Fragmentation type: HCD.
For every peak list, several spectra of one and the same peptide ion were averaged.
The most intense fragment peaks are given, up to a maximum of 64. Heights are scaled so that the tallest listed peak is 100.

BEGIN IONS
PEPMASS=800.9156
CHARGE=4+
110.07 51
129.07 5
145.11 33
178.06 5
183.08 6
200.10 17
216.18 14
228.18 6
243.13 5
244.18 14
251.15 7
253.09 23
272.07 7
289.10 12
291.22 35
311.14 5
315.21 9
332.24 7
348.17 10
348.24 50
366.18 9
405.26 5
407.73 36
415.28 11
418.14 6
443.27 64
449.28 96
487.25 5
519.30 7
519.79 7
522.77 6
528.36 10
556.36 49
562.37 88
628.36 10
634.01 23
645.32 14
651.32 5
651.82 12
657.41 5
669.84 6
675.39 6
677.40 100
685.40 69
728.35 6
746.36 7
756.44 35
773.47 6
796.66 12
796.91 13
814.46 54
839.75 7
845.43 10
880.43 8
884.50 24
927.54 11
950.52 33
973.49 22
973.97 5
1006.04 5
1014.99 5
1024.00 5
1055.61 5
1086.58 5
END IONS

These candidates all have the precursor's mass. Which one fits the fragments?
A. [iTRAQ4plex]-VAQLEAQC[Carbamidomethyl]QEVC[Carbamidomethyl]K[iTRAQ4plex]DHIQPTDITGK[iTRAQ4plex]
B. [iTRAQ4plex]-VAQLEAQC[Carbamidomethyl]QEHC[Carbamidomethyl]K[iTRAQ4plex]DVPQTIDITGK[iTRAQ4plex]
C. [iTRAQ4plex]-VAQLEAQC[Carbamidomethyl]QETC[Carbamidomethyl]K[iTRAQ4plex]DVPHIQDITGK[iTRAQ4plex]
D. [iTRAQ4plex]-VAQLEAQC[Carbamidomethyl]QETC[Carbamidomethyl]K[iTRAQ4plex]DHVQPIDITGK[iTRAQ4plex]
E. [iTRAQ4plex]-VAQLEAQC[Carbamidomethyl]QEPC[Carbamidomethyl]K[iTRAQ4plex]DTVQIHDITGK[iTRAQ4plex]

[iTRAQ4plex]-VAQLEAQC[Carbamidomethyl]QEPC[Carbamidomethyl]K[iTRAQ4plex]DTVQIHDITGK[iTRAQ4plex], candidate E. Matches among the b and y ions: 15 for A, 15 for B, 16 for C, 15 for D and 21 for E.

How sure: confident
Annotation: 110.07 Imm-H, 145.11 cleaved tag, 200.10 int AQ, 216.18 a1, 243.13 int LE, 244.18 b1, 251.15 int IH, 253.09 int HD, 289.10 int QC[Carbamidomethyl], 291.22 y1, 315.21 b2, 348.24 y2, 366.18 int IHD, 407.73 y6^2, 415.28 a3, 418.14 int C[Carbamidomethyl]QE, 443.27 b3, 449.28 y3, 519.30 y8-H2O^2, 519.79 y8-NH3^2, 528.36 a4, 556.36 b4, 562.37 y4, 628.36 y10^2, 634.01 y14^3, 645.32 int PC[Carbamidomethyl]K[iTRAQ4plex]D, 657.41 a5, 677.40 y5, 685.40 b5, 746.36 int PC[Carbamidomethyl]K[iTRAQ4plex]DT, 756.44 b6, 796.66 precursor-NH3^4, 796.91 precursor-NH3^4 iso1, 814.46 y6, 845.43 int PC[Carbamidomethyl]K[iTRAQ4plex]DTV, 880.43 b20^3, 884.50 b7, 927.54 y7, 950.52 y14^2, 1006.04 y15-H2O^2, 1014.99 b15-H2O^2, 1024.00 b15^2, 1055.61 y8